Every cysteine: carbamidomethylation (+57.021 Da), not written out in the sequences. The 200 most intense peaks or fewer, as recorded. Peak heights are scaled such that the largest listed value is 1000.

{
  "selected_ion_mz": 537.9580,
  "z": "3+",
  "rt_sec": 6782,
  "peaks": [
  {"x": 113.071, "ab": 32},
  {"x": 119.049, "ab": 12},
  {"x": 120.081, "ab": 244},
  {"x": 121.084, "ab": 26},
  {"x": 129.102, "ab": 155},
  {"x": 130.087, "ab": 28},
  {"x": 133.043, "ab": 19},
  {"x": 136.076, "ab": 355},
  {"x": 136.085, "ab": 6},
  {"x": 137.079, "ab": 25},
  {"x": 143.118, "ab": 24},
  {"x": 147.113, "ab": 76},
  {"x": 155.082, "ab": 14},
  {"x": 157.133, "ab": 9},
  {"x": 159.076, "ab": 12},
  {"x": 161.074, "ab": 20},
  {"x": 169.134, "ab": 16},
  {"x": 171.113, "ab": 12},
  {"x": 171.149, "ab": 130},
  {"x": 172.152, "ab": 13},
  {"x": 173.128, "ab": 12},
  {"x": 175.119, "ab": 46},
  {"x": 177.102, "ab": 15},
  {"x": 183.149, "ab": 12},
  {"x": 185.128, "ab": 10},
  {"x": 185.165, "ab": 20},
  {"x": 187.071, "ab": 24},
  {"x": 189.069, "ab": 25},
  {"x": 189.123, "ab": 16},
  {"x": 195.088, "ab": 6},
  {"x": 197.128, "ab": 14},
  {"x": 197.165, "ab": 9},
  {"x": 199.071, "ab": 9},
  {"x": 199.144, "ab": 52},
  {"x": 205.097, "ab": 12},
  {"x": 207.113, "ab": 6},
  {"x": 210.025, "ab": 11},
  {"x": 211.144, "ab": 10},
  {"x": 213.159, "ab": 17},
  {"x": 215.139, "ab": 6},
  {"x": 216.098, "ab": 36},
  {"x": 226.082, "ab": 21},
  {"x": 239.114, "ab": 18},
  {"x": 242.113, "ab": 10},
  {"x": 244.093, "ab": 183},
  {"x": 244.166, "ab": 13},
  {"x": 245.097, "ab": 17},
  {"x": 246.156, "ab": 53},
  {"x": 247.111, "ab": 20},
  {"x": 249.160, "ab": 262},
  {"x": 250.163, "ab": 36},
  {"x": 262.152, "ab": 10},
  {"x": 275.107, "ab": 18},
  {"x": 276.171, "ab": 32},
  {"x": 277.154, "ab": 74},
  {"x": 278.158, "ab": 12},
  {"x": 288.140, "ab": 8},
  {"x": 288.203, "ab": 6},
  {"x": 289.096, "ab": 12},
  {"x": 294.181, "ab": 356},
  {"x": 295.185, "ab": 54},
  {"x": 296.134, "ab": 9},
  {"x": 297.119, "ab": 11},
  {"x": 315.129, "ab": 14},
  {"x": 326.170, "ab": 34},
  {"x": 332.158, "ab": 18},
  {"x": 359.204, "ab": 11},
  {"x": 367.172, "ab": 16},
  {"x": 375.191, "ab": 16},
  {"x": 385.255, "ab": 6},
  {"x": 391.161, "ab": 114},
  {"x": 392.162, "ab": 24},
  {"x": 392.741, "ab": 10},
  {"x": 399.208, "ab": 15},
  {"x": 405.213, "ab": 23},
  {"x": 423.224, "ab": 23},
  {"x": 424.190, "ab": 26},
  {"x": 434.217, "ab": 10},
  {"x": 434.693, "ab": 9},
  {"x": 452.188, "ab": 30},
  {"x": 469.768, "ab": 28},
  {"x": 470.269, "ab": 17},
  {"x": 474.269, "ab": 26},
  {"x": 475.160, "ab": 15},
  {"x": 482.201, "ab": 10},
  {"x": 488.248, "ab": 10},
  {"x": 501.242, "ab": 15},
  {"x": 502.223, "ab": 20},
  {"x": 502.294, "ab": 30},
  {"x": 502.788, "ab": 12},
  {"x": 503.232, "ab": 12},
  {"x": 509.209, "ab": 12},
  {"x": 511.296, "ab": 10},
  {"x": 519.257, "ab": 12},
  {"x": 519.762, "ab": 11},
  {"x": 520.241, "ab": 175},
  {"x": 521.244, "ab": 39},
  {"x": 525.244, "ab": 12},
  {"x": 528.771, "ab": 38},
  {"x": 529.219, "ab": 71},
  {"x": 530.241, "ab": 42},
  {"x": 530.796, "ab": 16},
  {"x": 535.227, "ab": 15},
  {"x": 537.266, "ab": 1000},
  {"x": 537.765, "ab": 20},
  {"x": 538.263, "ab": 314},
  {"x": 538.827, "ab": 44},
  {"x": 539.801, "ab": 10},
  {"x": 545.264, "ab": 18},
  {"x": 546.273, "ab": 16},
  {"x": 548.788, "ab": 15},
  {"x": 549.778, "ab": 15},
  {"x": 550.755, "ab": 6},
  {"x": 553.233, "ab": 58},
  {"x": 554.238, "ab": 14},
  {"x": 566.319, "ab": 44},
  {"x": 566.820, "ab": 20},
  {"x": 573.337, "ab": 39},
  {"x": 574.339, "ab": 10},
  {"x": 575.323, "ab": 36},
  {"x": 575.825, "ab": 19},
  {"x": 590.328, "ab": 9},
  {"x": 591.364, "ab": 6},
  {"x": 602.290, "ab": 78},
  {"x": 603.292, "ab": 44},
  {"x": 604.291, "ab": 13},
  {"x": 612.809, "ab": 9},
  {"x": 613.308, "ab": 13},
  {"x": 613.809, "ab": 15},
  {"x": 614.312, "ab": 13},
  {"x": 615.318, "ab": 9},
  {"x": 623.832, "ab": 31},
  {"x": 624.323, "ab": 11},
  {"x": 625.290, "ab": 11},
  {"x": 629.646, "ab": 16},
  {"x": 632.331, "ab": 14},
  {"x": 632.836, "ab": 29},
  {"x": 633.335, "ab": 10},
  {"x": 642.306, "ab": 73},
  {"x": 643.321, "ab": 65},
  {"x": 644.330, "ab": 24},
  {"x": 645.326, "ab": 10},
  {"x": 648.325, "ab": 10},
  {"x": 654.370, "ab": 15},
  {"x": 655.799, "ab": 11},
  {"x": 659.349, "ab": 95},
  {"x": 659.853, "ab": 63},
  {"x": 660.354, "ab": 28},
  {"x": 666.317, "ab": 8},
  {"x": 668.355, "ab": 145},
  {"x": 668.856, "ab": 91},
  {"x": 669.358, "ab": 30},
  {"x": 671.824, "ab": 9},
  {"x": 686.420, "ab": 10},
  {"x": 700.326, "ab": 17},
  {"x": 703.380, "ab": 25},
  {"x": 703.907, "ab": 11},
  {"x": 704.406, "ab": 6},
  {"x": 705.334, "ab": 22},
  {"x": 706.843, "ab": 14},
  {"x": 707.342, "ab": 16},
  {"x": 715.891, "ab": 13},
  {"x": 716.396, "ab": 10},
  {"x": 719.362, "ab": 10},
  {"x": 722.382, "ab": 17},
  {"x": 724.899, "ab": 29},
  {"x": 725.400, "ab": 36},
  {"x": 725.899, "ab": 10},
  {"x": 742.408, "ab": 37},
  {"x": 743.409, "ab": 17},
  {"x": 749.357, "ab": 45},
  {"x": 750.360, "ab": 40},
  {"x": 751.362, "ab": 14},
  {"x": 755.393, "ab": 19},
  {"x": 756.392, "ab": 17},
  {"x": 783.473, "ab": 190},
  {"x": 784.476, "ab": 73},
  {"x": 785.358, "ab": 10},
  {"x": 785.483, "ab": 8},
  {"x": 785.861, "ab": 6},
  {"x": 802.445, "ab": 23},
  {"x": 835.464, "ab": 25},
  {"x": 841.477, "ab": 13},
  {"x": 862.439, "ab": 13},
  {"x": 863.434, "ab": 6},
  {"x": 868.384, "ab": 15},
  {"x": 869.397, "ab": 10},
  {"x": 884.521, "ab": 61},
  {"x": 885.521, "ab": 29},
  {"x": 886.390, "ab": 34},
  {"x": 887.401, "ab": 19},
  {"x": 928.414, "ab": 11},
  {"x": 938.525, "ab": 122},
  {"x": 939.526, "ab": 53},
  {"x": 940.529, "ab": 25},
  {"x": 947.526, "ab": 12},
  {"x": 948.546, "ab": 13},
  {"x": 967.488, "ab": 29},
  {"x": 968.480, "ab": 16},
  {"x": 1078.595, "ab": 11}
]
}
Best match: YLADAGHTPIVVEAR
How sure: 99%
Modifications: none
Molecular formula: C72H114N20O22
Mass error: +6.5 ppm
Bonds covered: 13 of 14
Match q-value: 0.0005
Annotated peaks: 136.076 -> Y immonium, 137.079 -> Y immonium isotope, 175.119 -> y1, 244.093 -> internal DAG, 245.097 -> internal DAG isotope, 246.156 -> y2, 249.160 -> a2, 250.163 -> a2 isotope, 277.154 -> b2, 278.158 -> b2 isotope, 296.134 -> internal GHT, 315.129 -> internal ADAG, 367.172 -> internal AGHT, 474.269 -> y4, 511.296 -> y9^2+, 530.796 -> y10-H2O^2+, 539.801 -> y10^2+, 566.319 -> y11-H2O^2+, 566.820 -> y11-H2O^2+ isotope, 573.337 -> y5, 574.339 -> y5 isotope, 575.323 -> y11^2+, 575.825 -> y11^2+ isotope, 623.832 -> y12-H2O^2+, 624.323 -> y12-NH3^2+, 632.836 -> y12^2+, 633.335 -> y12^2+ isotope, 659.349 -> y13-H2O^2+, 659.853 -> y13-H2O^2+ isotope, 660.354 -> y13-H2O^2+ 2nd isotope, 668.355 -> y13^2+, 668.856 -> y13^2+ isotope, 669.358 -> y13^2+ 2nd isotope, 686.420 -> y6, 715.891 -> y14-H2O^2+, 716.396 -> y14-H2O^2+ isotope, 724.899 -> y14^2+, 725.400 -> y14^2+ isotope, 725.899 -> y14^2+ 2nd isotope, 783.473 -> y7, 784.476 -> y7 isotope, 785.483 -> y7 2nd isotope, 884.521 -> y8, 885.521 -> y8 isotope, 1078.595 -> y10

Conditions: Sample conditions: organism: Synechococcus; treatment: cyanophage infection. Proteins were cut into peptides with trypsin. Instrument: Q Exactive; fragmentation: HCD.